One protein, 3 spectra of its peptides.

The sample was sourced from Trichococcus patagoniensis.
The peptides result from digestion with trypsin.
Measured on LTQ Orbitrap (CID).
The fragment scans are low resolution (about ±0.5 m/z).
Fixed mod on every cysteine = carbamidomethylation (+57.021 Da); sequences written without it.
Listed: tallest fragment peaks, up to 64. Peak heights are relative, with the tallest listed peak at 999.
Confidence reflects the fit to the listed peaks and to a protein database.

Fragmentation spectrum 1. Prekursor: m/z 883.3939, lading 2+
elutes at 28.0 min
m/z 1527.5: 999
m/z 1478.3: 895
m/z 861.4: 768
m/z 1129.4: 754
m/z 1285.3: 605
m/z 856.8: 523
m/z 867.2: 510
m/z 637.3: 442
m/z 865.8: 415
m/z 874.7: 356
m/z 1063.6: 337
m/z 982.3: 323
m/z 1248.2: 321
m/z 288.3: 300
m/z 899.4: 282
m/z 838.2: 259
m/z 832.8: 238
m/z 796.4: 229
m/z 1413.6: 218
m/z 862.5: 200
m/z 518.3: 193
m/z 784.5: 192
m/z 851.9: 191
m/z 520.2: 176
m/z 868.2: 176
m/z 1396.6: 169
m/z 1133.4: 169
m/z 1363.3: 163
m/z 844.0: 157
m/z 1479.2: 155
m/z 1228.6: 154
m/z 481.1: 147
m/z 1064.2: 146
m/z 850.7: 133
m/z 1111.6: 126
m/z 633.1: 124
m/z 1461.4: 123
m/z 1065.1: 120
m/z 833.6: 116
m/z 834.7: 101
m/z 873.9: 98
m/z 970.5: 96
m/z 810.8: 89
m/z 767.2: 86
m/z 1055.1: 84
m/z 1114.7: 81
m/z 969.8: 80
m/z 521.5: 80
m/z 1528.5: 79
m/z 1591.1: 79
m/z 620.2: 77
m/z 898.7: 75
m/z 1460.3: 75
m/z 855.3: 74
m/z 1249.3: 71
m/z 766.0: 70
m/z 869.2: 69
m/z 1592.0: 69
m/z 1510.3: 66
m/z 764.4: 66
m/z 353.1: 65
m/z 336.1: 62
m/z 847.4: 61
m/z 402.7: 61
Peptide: THNQGVFDAYDDDIR
Probability correct: 0.99
Interpreted peaks:
- 288.3: y(2)
- 336.1: b(3)-NH3
- 353.1: b(3)
- 481.1: b(4)
- 518.3: y(4)
- 520.2: b(5)-H2O
- 620.2: b(6)-NH3
- 633.1: y(5)
- 637.3: b(6)
- 764.4: y(13)²⁺
- 767.2: b(7)-NH3
- 784.5: b(7)
- 796.4: y(6)
- 832.8: y(14)²⁺
- 867.2: y(7)
- 868.2: y(7) isotope
- 874.7: precursor-H2O²⁺
- 899.4: b(8)
- 970.5: b(9)
- 982.3: y(8)
- 1129.4: y(9)
- 1133.4: b(10)
- 1228.6: y(10)
- 1248.2: b(11)
- 1249.3: b(11) isotope
- 1285.3: y(11)
- 1363.3: b(12)
- 1413.6: y(12)
- 1461.4: b(13)-NH3
- 1478.3: b(13)
- 1479.2: b(13) isotope
- 1527.5: y(13)
- 1528.5: y(13) isotope

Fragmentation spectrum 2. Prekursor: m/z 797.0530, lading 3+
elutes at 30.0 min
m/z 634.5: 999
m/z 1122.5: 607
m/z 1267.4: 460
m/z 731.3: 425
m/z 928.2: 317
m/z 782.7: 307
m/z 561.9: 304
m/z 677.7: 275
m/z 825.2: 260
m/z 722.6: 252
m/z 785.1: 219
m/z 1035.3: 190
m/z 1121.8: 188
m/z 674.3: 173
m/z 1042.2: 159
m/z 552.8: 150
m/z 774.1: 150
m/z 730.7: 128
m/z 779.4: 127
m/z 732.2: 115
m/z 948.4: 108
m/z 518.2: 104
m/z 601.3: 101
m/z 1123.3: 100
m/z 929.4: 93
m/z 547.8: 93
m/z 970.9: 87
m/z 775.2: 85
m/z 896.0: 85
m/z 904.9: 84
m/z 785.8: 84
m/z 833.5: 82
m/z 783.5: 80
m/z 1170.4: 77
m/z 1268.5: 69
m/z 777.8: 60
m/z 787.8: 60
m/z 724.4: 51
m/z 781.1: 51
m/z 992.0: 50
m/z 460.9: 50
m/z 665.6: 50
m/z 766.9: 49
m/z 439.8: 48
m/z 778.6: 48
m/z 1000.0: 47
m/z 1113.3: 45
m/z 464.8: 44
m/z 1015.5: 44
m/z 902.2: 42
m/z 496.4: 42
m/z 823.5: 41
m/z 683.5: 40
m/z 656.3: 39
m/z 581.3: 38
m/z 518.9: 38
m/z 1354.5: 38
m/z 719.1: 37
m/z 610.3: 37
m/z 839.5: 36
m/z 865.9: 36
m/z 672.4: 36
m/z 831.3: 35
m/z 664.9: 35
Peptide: GYREAFTPLSPGANPSYSSPYK
Probability correct: 0.99
Interpreted peaks:
- 518.2: b(9)²⁺
- 561.9: b(10)²⁺
- 601.3: b(11)-H2O²⁺
- 610.3: b(11)²⁺
- 634.5: y(12)²⁺
- 674.3: b(13)²⁺
- 677.7: y(13)²⁺
- 731.3: b(14)²⁺
- 782.7: y(15)²⁺
- 823.5: b(16)²⁺
- 825.2: b(7)
- 831.3: y(7)
- 833.5: y(16)²⁺
- 896.0: b(17)-H2O²⁺
- 904.9: b(17)²⁺
- 928.2: y(8)
- 929.4: y(8) isotope
- 948.4: b(18)²⁺
- 992.0: b(19)²⁺
- 1035.3: b(9)
- 1042.2: y(9)
- 1113.3: y(10)
- 1121.8: b(21)²⁺
- 1170.4: y(11)
- 1267.4: y(12)
- 1268.5: y(12) isotope
- 1354.5: y(13)

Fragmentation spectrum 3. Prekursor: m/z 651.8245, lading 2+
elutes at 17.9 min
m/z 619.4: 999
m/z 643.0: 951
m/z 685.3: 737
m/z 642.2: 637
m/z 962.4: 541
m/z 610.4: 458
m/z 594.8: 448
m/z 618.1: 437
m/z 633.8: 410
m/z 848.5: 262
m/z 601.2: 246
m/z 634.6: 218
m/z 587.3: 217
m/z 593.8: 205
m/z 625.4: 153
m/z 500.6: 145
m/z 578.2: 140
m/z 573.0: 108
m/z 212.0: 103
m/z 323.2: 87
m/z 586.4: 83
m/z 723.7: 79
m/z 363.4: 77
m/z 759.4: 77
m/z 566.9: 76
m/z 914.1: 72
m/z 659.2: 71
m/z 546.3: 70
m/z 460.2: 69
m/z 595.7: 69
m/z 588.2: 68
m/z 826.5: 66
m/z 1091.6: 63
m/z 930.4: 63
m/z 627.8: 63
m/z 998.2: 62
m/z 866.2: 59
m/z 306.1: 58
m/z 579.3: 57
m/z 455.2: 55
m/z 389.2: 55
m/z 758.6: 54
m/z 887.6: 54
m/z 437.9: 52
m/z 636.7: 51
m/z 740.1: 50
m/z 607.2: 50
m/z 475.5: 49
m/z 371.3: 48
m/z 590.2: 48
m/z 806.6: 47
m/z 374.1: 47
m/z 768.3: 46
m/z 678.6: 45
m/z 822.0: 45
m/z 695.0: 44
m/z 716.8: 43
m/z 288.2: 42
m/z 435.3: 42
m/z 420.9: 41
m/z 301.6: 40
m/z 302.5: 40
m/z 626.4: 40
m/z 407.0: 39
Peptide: NPENYPQATIR
Probability correct: 0.99
Interpreted peaks:
- 212.0: b(2)
- 288.2: y(2)
- 389.2: y(3)
- 455.2: b(4)
- 460.2: y(4)
- 546.3: y(9)²⁺
- 590.2: a(5)
- 594.8: y(10)²⁺
- 601.2: b(5)-NH3
- 618.1: b(5)
- 643.0: precursor-H2O²⁺
- 685.3: y(6)
- 848.5: y(7)
- 962.4: y(8)
- 1091.6: y(9)

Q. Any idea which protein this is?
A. Formate acetyltransferase (C8U37_10680, A0A2T5IM95).

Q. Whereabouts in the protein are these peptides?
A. THNQGVFDAYDDDIR (137-151), GYREAFTPLSPGANPSYSSPYK (622-643), NPENYPQATIR (718-728).

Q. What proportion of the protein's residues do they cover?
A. 48 of 756 amino acid residues (6%).